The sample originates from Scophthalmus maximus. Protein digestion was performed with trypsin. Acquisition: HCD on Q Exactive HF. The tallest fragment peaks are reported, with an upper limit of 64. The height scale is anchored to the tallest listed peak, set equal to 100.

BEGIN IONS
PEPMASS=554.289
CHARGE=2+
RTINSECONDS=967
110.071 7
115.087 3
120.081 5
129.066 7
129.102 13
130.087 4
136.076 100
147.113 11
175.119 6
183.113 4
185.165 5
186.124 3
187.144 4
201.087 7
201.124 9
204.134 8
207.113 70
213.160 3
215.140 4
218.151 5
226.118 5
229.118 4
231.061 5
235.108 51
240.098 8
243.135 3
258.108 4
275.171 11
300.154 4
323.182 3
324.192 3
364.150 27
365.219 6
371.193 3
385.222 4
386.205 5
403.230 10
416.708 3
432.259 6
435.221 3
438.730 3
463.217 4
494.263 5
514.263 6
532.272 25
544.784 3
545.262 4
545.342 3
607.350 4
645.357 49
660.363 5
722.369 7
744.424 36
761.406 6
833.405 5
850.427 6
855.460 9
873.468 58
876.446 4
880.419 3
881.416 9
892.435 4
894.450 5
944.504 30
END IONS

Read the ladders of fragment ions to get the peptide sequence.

The neutral mass is 1106.563 Da for the 2+ precursor at m/z 554.289.

Reading the y ions from the C-terminus, with water plus a proton (19.018) as the start:
y1 147.113: +128.095 = K
y2 204.134: +57.021 = G
y3 275.171: +71.037 = A
y4 403.230: +128.059 = Q
y5 532.272: +129.042 = E
y6 645.357: +113.085 = L/I
y7 744.424: +99.067 = V
y8 873.468: +129.044 = E
y9 944.504: +71.036 = A
Intact peptide (MH+) less the final y ion: 163.07 = Y

b-ion ladder, read starting at the N-terminus, from a single proton (1.007):
b2 235.108: +234.101 = tentatively A + Y, or F + S, or H + P, order unknown
b3 364.150: +129.042 = E
b4 463.217: +99.067 = V
b 833.405: +370.188 = a gap (residues unknown)
Beyond the last b ion, up to the whole peptide (MH+, less water): 256.16 = tentatively K + Q, order unknown

For the matched peptide, YAEVLEQAGK, the calculated mass is 1106.561 Da. The ladders do not distinguish L from I.

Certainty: 0.99
Marked peaks:
129.07: internal AG
129.10: y1-H2O
130.09: y1-NH3
136.08: immonium Y
147.11: y1
185.17: internal VL-CO
186.12: y2-H2O
201.09: internal AE
201.12: internal EV-CO
204.13: y2
207.11: a2
213.16: internal VL
215.14: internal LE-CO
229.12: internal EV
235.11: b2
240.10: internal EQ-H2O
243.14: internal LE
258.11: internal EQ
275.17: y3
300.15: internal AEV
323.18: y6++
364.15: b3
371.19: internal LEQ
385.22: y4-H2O
386.21: y4-NH3
403.23: y4
435.22: a4
463.22: b4
514.26: y5-H2O
532.27: y5
645.36: y6
744.42: y7
833.41: b7
855.46: y8-H2O
873.47: y8
944.50: y9